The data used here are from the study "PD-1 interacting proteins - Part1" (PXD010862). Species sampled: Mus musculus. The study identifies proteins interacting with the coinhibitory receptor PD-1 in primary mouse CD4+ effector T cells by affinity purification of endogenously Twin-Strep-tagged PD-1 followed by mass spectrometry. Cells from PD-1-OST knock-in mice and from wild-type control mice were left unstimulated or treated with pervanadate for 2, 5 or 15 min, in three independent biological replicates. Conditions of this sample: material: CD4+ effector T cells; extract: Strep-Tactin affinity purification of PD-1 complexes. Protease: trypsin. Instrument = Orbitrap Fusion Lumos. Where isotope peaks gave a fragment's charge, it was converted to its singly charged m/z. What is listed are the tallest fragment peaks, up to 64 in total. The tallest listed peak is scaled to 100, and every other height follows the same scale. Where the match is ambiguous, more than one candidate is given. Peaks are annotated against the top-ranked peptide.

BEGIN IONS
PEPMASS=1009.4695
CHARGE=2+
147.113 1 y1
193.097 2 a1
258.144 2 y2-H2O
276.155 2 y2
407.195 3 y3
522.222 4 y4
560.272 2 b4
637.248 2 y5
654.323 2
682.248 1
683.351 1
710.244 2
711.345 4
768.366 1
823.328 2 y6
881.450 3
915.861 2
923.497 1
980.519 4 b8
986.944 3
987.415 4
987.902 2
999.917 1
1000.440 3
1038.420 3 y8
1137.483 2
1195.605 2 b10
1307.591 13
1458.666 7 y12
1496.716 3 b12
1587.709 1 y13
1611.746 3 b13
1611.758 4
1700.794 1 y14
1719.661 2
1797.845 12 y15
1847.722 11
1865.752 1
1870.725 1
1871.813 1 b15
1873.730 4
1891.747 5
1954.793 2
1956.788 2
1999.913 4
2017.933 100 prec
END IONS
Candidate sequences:
1) [+57.0215]-YPIEHGIITNWDDMEK [probable, 90%]
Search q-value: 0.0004 | Measured neutral mass: 2016.924 Da | Stretches of unproven order: H5-I8, T9-N10